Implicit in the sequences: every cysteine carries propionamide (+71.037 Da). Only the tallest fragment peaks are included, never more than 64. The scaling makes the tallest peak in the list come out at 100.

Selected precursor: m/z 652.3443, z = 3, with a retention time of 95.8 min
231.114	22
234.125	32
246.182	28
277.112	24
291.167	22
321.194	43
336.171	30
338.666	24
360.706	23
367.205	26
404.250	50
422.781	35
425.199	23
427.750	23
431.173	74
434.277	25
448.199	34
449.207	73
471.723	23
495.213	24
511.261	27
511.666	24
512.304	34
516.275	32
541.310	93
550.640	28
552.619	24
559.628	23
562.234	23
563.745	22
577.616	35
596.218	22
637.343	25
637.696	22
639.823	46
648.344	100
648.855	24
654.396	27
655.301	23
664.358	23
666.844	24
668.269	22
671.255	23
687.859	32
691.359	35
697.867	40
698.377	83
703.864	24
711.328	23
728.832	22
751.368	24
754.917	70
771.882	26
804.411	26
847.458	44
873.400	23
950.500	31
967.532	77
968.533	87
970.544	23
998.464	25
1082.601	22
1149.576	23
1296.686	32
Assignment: FNWIVDNVNQALHSAVK
Confidence: 0.99
Chemical formula: C89H135N25O25; Calculated mass: 1954.0061 Da; Share of listed intensity explained: 35%; Source protein: Unconventional myosin-Va (MYO5A, Q9Y4I1); Position in protein: 412-428; Peptide ends: one end was not made by the enzyme; Order taken from the database: F1-N2, D6-V8, N9-A11, S14-A15, V16-K17
Fragment annotation:
234.125  a2
246.182  y2
404.250  y4
431.173  b3-17
448.199  b3
541.310  y5
639.823  y12-17^2+
648.344  y12^2+
654.396  y6
697.867  y13^2+
847.458  y15^2+
950.500  y9-17
967.532  y9
968.533  y9 13C

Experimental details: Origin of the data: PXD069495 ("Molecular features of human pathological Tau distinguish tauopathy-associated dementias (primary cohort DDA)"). Organism of origin: Homo sapiens. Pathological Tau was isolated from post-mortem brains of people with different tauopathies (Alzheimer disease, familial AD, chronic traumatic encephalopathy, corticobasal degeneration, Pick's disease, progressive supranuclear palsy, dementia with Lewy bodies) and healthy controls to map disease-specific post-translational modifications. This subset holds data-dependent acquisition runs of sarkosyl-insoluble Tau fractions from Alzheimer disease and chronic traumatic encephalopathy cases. Experimental condition: material: cerebral cortex; clinical group: Alzheimer disease; extract: sarkosyl-insoluble fraction. The peptides result from digestion with trypsin. Acquired on timsTOF Pro.